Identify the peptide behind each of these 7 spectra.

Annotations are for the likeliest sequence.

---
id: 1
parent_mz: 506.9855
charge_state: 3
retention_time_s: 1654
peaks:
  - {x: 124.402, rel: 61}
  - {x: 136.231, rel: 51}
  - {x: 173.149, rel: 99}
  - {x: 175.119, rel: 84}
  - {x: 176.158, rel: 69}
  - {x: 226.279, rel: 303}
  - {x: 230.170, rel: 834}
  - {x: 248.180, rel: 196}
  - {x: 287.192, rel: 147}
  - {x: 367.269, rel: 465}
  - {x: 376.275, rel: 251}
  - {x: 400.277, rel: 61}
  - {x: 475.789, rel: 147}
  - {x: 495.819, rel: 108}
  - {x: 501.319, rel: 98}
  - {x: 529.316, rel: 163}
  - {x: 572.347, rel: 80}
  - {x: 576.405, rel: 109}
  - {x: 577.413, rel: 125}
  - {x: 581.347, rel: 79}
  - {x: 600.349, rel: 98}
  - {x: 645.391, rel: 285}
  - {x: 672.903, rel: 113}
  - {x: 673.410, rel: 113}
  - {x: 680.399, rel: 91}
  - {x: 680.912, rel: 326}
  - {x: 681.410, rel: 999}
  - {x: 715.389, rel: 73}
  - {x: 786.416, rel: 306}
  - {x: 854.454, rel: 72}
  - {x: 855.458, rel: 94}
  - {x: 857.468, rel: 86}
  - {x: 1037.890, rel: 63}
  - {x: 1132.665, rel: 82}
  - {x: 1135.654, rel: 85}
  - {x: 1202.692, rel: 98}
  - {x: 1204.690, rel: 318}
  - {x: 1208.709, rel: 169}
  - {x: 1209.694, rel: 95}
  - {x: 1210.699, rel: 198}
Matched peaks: {"y1": 376.275, "y2 2+": 367.269, "y5 2+": 495.819, "b1": 287.192, "b2": 400.277, "b3": 529.316, "b4": 600.349, "b6": 786.416, "cleaved tag": 230.170}
Possible identities: {"[+229.1629]-GLEAADK[+229.1629]K[+229.1629]": "almost certain"}
Calculated mass: 1517.9386 Da

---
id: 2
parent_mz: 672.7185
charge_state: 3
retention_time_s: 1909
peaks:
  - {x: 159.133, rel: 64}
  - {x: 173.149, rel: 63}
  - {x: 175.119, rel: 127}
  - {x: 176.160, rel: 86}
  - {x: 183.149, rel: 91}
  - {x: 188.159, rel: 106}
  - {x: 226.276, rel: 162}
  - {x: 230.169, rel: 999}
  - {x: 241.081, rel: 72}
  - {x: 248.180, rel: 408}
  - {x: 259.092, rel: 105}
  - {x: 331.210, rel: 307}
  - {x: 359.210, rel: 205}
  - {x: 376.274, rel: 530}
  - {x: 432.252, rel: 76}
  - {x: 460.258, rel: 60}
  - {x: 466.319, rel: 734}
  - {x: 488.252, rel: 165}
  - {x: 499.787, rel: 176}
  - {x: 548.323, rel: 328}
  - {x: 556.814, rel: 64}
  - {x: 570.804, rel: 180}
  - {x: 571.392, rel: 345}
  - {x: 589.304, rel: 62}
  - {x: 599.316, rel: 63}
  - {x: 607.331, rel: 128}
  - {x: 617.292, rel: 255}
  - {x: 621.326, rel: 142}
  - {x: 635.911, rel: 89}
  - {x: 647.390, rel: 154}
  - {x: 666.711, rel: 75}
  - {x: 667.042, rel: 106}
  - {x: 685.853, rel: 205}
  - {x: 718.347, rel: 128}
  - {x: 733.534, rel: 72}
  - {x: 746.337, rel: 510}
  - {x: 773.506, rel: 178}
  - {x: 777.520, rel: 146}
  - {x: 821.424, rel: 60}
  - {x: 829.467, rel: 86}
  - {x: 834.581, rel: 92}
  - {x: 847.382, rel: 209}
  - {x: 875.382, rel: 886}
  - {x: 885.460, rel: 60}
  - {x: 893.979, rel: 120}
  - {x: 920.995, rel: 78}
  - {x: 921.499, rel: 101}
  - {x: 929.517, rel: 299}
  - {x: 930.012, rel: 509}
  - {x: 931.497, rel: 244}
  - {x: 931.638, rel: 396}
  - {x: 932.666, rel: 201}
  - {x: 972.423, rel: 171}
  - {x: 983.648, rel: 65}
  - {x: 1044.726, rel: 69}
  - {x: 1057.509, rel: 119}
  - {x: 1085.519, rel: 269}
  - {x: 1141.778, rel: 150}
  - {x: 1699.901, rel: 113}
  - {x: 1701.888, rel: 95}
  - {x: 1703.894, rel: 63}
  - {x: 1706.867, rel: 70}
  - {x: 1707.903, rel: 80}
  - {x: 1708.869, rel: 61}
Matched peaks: {"y1": 376.274, "y2": 733.534, "y3": 834.581, "y4": 931.638, "y4 2+": 466.319, "y5": 1044.726, "y6": 1141.778, "y6 2+": 571.392, "y7 2+": 635.911, "y10 2+": 829.467, "b1": 359.210, "b2": 488.252, "b3": 617.292, "b4": 746.337, "b5": 875.382, "b6": 972.423, "b7": 1085.519, "a2": 460.258, "a3": 589.304, "a4": 718.347, "a5": 847.382, "precursor-H2O 3+": 666.711, "precursor-NH3 3+": 667.042, "EE-H2O internal": 241.081, "EE internal": 259.092, "cleaved tag": 230.169}
Possible identities: {"[+229.1629]-EEEEEPLPTK[+229.1629]K[+229.1629]": "almost certain"}
Calculated mass: 2015.1395 Da

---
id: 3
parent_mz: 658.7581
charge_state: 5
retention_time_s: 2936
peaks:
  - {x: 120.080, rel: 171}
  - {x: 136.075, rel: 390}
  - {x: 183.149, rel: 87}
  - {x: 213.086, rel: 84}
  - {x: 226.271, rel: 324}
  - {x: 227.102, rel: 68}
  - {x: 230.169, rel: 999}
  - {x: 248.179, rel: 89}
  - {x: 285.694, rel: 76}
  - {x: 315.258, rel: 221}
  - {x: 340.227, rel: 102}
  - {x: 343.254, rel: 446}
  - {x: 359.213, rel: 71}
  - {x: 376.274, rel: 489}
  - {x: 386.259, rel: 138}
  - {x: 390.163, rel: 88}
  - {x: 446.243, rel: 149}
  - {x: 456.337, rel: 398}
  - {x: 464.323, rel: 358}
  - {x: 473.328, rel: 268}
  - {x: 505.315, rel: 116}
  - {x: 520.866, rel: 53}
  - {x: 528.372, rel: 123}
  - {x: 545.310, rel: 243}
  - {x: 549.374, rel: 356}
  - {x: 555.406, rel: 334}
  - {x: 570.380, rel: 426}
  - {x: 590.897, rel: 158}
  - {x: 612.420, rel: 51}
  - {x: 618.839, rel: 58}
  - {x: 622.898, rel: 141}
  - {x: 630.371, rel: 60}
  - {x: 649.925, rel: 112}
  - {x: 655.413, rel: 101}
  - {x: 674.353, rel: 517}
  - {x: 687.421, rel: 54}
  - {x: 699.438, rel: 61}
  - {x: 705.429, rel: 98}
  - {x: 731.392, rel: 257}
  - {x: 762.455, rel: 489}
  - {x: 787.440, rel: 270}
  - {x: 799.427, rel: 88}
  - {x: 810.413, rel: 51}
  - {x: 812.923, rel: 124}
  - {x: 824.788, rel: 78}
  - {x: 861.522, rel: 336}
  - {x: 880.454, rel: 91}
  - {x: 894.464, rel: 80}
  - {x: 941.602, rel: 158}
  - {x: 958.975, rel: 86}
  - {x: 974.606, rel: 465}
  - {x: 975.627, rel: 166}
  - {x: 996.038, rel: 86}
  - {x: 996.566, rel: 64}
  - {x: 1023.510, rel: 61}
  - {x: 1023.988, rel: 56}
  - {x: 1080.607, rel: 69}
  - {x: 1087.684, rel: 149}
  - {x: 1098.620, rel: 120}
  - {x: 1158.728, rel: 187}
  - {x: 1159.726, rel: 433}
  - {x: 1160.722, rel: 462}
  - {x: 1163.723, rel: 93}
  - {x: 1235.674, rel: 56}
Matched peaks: {"y1": 376.274, "y2": 473.328, "y3": 570.380, "y3 2+": 285.694, "y4 2+": 464.323, "y5 2+": 520.866, "y6 2+": 549.374, "y7 2+": 622.898, "y8 2+": 687.421, "b1": 359.213, "b2": 446.243, "b3": 545.310, "b4": 674.353, "b5": 787.440, "b8": 1098.620, "b9": 1235.674, "b11 2+": 731.392, "b12 2+": 812.923, "b13 2+": 894.464, "b14 2+": 958.975, "b15 2+": 1023.510, "y7-CH4SO 2+": 590.897, "y8-CH4SO 2+": 655.413, "b8-H2O": 1080.607, "PEY internal": 390.163, "GIK[+229.1629] internal": 528.372, "Y immonium": 136.075, "cleaved tag": 230.169}
Possible identities: {"[+229.1629]-ESVELPLTHPEYYEEM[+15.9949]GIK[+229.1629]PPK[+229.1629]": "almost certain"}
Calculated mass: 3288.7561 Da

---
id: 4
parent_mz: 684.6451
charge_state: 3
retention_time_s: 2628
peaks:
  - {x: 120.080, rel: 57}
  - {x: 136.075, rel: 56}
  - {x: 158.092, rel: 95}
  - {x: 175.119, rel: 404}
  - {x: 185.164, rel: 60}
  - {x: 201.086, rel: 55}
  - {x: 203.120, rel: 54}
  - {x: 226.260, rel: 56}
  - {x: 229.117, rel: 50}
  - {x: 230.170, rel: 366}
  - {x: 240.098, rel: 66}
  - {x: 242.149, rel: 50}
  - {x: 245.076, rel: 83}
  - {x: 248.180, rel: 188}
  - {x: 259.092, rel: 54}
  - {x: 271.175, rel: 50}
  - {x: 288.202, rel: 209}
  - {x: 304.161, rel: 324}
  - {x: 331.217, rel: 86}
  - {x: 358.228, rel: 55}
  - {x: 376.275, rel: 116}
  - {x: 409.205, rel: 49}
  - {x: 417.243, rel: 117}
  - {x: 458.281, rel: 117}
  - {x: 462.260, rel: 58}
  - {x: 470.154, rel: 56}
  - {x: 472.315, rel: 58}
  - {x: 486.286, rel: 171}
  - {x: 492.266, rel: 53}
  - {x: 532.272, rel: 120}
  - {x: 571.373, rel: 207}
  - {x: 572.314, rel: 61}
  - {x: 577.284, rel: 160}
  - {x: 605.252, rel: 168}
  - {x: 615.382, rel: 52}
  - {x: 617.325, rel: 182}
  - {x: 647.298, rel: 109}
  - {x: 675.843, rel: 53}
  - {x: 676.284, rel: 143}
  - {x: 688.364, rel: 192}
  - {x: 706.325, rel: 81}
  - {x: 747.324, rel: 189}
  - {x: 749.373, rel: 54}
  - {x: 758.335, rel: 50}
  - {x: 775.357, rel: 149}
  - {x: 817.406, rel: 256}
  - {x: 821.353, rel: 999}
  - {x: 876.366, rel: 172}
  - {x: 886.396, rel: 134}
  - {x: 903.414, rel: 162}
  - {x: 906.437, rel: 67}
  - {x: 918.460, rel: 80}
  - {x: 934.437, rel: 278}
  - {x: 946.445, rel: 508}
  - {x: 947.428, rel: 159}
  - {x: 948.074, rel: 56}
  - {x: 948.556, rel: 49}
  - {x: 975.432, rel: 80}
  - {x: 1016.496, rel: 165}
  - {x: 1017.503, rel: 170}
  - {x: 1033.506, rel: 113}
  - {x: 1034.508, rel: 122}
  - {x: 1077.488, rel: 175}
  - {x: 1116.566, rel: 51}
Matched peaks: {"y1": 175.119, "y2": 304.161, "y5": 605.252, "y6": 676.284, "y7": 747.324, "y8": 876.366, "y9": 975.432, "b1": 358.228, "b2": 486.286, "b3": 617.325, "b4": 688.364, "b5": 817.406, "b6": 946.445, "b7": 1077.488, "y1-NH3": 158.092, "cleaved tag": 230.170}
Possible identities: {"[+229.1629]-QQMAEEMVEAAGEDER": "almost certain"}
Calculated mass: 2050.9139 Da

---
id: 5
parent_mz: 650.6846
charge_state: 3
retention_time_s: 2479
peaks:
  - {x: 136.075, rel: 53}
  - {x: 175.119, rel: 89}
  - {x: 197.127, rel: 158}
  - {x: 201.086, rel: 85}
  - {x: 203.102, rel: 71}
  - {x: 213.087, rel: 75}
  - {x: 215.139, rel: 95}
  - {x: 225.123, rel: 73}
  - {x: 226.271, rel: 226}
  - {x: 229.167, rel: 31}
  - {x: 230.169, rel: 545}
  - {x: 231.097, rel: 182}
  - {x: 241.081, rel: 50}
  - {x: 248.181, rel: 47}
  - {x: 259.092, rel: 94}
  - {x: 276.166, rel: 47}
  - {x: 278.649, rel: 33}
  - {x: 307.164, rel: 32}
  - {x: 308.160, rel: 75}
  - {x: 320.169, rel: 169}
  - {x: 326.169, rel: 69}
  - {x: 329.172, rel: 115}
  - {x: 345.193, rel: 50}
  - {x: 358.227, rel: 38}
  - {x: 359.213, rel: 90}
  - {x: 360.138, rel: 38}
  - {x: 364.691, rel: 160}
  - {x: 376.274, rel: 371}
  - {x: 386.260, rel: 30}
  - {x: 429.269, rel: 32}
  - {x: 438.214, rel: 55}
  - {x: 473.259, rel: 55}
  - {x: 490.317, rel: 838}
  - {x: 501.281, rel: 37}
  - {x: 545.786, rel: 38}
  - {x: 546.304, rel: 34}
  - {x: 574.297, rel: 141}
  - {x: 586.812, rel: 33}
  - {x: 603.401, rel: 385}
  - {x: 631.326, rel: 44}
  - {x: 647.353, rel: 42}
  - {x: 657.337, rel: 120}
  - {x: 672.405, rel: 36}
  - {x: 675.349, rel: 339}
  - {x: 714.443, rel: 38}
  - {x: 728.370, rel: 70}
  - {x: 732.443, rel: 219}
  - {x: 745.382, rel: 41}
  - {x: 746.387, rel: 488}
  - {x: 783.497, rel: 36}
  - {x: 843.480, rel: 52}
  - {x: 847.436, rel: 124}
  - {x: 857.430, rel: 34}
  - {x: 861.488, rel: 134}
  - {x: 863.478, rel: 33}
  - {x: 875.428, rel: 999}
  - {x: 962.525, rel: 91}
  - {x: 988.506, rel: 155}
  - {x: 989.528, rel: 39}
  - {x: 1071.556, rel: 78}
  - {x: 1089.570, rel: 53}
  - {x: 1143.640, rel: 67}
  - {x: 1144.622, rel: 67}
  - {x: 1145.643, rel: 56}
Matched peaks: {"y1": 376.274, "y2": 490.317, "y3": 603.401, "y4": 732.443, "y5": 861.488, "y6": 962.525, "b1": 359.213, "b2": 473.259, "b3": 574.297, "b4": 675.349, "b5": 746.387, "b6": 875.428, "b7": 988.506, "b8": 1089.570, "y5-H2O": 843.480, "b4-H2O": 657.337, "b5-H2O": 728.370, "b8-H2O": 1071.556, "a3": 546.304, "a4": 647.353, "a6": 847.436, "LT-H2O internal": 197.127, "AE internal": 201.086, "TT internal": 203.102, "TE-H2O internal": 213.087, "LT internal": 215.139, "TE internal": 231.097, "EE-H2O internal": 241.081, "EE internal": 259.092, "TEE internal": 360.138, "cleaved tag": 230.169}
Possible identities: {"[+229.1629]-ENTTAELTEEINK[+229.1629]": "almost certain"}
Calculated mass: 1949.0359 Da

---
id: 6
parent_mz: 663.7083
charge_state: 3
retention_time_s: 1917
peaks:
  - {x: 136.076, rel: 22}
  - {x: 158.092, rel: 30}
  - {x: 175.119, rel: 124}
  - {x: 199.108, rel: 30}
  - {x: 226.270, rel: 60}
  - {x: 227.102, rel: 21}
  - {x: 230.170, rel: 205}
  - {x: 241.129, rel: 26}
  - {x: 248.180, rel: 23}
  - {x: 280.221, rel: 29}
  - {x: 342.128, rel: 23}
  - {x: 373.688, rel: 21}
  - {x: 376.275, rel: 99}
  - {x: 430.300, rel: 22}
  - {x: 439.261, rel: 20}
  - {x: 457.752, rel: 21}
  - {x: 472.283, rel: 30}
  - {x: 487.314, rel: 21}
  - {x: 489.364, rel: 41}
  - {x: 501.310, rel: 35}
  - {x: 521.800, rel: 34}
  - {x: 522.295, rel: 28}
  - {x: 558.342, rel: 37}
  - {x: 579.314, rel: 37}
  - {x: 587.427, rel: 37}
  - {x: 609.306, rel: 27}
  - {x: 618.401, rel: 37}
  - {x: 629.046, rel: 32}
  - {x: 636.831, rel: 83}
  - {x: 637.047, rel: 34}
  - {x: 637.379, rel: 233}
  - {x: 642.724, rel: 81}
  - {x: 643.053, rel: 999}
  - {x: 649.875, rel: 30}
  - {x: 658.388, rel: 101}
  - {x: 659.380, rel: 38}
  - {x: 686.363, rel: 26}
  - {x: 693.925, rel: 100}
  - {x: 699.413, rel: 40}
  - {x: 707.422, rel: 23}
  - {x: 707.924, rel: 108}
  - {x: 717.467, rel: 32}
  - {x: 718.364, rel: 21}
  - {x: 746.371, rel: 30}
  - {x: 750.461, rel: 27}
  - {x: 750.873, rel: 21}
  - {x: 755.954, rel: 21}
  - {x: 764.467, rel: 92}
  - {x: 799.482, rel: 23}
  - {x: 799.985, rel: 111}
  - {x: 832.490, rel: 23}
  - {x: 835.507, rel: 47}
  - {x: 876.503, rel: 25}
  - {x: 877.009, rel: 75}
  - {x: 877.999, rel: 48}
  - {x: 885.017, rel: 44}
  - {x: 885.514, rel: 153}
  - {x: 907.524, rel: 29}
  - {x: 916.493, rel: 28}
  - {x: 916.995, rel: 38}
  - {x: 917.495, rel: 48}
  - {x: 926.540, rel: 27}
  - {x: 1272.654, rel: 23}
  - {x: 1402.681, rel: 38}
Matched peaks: {"y1": 376.275, "y2": 489.364, "y3": 618.401, "y4": 717.467, "y5": 832.490, "y10": 1402.681, "b1": 587.427, "b5 2+": 521.800, "b6 2+": 579.314, "b7": 1272.654, "b7 2+": 636.831, "b8 2+": 686.363, "b9 2+": 750.873, "cleaved tag": 230.170}
Possible identities: {"[+229.1629]-K[+229.1629]PENDDDVEIK[+229.1629]": "highly likely"}
Calculated mass: 1988.1035 Da

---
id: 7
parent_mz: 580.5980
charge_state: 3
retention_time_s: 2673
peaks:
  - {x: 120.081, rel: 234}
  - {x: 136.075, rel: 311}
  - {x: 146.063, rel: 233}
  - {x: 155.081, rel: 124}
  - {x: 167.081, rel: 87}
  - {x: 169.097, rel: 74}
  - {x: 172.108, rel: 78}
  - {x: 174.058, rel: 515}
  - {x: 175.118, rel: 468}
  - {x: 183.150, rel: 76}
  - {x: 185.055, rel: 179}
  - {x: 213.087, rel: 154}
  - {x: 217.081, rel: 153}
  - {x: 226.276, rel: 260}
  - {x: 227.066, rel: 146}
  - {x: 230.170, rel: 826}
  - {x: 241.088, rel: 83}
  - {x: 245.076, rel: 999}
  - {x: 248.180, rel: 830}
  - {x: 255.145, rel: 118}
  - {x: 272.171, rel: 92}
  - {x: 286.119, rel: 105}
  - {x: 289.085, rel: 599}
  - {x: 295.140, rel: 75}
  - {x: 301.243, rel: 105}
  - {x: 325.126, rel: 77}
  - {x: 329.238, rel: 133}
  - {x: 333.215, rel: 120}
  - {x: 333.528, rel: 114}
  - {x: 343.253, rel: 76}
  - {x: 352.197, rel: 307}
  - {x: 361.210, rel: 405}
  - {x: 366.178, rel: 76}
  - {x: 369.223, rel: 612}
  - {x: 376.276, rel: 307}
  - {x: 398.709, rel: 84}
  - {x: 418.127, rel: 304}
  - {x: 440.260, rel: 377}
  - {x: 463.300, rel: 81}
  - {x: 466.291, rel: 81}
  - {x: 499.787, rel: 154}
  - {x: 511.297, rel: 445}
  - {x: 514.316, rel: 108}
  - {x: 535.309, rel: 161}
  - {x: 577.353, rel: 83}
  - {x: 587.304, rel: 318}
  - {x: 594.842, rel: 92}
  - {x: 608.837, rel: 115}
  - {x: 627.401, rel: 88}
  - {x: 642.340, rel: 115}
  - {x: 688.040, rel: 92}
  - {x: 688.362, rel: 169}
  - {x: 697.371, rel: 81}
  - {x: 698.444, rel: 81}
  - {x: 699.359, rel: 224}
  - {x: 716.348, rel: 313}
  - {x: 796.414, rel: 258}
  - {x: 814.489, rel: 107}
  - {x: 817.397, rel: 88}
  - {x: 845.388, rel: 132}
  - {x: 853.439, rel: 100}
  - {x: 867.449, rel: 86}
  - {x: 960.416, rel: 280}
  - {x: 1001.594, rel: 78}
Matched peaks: {"y1": 175.118, "y2": 272.171, "y3": 369.223, "y4": 440.260, "y5": 511.297, "y6": 642.340, "y7": 699.359, "y8": 796.414, "y8 2+": 398.709, "y9": 853.439, "b1": 174.058, "b2": 289.085, "b3": 418.127, "y2-NH3": 255.145, "y3-NH3": 352.197, "a1": 146.063, "PGM internal": 286.119}
Possible identities: {"[+42.0106]-MDELAGGGGGGPGMAAPPR": "almost certain"}
Calculated mass: 1738.7767 Da

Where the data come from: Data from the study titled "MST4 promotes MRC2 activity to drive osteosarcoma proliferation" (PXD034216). The material is from Homo sapiens. Sample conditions: strain: SaOS-2; material: osteosarcoma cells; tmt mix: MST4 overexpression and empty vector control, three replicates each. The proteins underwent trypsin digestion. How were the spectra acquired? On Orbitrap Fusion, using HCD.